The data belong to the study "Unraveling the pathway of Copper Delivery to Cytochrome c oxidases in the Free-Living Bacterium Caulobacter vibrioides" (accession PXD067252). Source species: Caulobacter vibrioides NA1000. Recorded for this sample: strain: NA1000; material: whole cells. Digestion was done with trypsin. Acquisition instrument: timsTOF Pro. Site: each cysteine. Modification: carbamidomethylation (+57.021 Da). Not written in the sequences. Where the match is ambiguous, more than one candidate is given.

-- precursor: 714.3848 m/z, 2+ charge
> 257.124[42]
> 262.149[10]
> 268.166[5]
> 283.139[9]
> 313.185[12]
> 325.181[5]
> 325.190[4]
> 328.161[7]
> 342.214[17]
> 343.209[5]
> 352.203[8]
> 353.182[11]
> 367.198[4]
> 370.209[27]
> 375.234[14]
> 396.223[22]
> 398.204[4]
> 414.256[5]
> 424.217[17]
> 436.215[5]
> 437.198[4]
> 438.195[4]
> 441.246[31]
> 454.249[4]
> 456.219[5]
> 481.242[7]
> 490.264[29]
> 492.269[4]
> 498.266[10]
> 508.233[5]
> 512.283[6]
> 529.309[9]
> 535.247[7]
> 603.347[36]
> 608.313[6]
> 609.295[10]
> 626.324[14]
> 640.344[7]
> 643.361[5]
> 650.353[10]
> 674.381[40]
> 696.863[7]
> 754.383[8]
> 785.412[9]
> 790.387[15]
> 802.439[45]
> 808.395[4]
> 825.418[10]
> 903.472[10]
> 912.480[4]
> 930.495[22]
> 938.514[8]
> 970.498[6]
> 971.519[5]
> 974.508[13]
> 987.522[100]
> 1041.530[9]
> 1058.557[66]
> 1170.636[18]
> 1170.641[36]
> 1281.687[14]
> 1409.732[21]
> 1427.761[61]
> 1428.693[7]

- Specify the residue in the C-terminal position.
  R, arginine.

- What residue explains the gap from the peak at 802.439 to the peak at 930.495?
  The distance between the peaks is 128.056, which fits the residue mass of glutamine (Q), 128.059.

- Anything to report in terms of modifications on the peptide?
  None to report.

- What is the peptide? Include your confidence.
    AGQLAGQQALDLSR 99%

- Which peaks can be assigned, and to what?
  987.522 y9 | 1058.557 y10 | 1427.761 precursor | 802.439 y7 | 257.124 b3 | 674.381 y6 | 603.347 y5 | 441.246 b5 | 490.264 y4 | 370.209 b4 | 930.495 y8 | 424.217 b5-NH3 | 342.214 a4 | 626.324 b7 | 1281.687 y12-H2O | 375.234 y3 | 313.185 internal-QLA | 353.182 b4-NH3 | 650.353 y12 2+ | 825.418 b9 | 262.149 y2 | 609.295 b7-NH3 | 498.266 b6 | 1041.530 y10-NH3 | 785.412 y7-NH3 | 352.203 b4-H2O | 938.514 b10 | 754.383 b8 | 328.161 internal-QQA | 481.242 b6-NH3 | 608.313 b7-H2O | 970.498 y9-NH3 | 912.480 y8-H2O | 808.395 b9-NH3

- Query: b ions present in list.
  b3, b4, b5, b6, b7, b8, b9 and b10.

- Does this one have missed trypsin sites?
  Zero missed sites.

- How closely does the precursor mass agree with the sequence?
  The m/z calculates to 714.3837, so the error is +1.5 ppm.

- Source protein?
  ATP12 family chaperone protein (CCNA_02056, A0A0H3C829), residues 189 to 202.